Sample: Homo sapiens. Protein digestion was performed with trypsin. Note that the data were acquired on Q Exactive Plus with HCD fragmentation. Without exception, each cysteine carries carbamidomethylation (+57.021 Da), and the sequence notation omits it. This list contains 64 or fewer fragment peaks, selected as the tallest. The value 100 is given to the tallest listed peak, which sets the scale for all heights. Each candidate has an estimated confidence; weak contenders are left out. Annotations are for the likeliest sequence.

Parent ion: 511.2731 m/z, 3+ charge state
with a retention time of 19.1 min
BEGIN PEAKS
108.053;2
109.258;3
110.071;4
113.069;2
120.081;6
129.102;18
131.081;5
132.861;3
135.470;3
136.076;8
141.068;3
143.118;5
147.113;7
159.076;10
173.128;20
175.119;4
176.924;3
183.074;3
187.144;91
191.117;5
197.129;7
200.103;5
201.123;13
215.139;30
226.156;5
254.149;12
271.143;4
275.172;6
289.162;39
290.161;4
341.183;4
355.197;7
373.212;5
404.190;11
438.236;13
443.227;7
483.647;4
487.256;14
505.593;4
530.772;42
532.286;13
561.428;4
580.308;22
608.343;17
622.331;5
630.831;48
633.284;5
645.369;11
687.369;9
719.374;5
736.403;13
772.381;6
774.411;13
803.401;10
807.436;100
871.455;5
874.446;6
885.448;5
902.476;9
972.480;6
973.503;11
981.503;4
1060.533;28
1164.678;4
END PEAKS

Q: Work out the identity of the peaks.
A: 131.081 [a2] | 141.068 [b2-H2O] | 159.076 [b2] | 173.128 [TV-CO internal] | 175.119 [y1] | 187.144 [TI-CO internal] | 197.129 [TI-H2O internal] | 200.103 [AQ internal] | 201.123 [TV internal] | 215.139 [TI internal] | 254.149 [b3-H2O] | 289.162 [y2] | 355.197 [b4-H2O] | 373.212 [b4] | 404.190 [y3] | 443.227 [y7-NH3^2] | 487.256 [y8^2] | 505.593 [precursor-NH3^3] | 530.772 [y9^2] | 532.286 [y4] | 580.308 [y10^2] | 622.331 [b12^2] | 630.831 [y11^2] | 645.369 [y5] | 687.369 [y12^2] | 774.411 [y6] | 885.448 [y7-NH3] | 902.476 [y7] | 973.503 [y8] | 1060.533 [y9]

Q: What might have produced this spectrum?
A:
1) GTITVSAQELKDNR (prob. 0.99)

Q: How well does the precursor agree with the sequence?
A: A theoretical m/z of 511.2740 puts the error at -1.8 ppm.

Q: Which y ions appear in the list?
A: y1, y2, y3, y4, y5, y6, y7, y8, y9, y10, y11 and y12.

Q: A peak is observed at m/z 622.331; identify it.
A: You are looking at b12^2 at m/z 622.331, which corresponds to the first 12 residues (GTITVSAQELKD), charge 2+.

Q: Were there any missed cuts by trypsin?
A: The peptide has 1, after K11.